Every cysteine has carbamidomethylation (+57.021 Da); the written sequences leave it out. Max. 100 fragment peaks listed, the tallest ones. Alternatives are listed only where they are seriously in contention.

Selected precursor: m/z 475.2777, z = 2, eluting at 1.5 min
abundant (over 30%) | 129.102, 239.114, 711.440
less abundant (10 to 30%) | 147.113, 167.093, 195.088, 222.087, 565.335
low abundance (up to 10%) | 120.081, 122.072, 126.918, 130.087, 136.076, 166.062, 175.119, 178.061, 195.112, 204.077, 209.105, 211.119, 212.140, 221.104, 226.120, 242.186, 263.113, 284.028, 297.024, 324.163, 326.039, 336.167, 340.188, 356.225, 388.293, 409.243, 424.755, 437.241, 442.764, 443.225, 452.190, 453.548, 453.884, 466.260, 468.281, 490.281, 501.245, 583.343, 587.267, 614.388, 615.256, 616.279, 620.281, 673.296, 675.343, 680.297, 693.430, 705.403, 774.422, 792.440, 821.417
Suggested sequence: THPPELKK
Confidence: 0.99
Theoretical neutral mass: 948.5393 Da; Precursor mass error: +1.7 ppm; Intensity explained: 64%; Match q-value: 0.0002; From protein: Small nuclear ribonucleoprotein G (SmG, A0A2B4S6A4); Protein positions: 4-11; Neutral mass: 948.541 Da; Residues the ladder does not order: P4-E5
Ions assigned: 129.102 [y(1)-H2O]; 130.087 [y(1)-NH3]; 147.113 [y(1)]; 195.112 [internal-PP]; 211.119 [a(2)]; 221.104 [b(2)-H2O]; 239.114 [b(2)]; 242.186 [internal-LK]; 336.167 [b(3)]; 340.188 [internal-PEL]; 356.225 [y(6)(2+)]; 388.293 [y(3)]; 424.755 [y(7)(2+)]; 437.241 [internal-PPEL]; 468.281 [internal-PELK]; 565.335 [internal-PPELK]; 614.388 [y(5)]; 675.343 [b(6)]; 693.430 [y(6)-H2O]; 711.440 [y(6)]

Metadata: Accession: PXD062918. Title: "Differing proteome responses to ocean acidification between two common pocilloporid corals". Species sampled: Stylophora pistillata. Experimental condition: material: whole body tissue; treatment: seawater pCO2 ~940 ppm; time: 62 days; medium: seawater at 28 C; method: Q Exactive HF, label-free. Cleaved with trypsin. For these spectra the fragmentation method was HCD.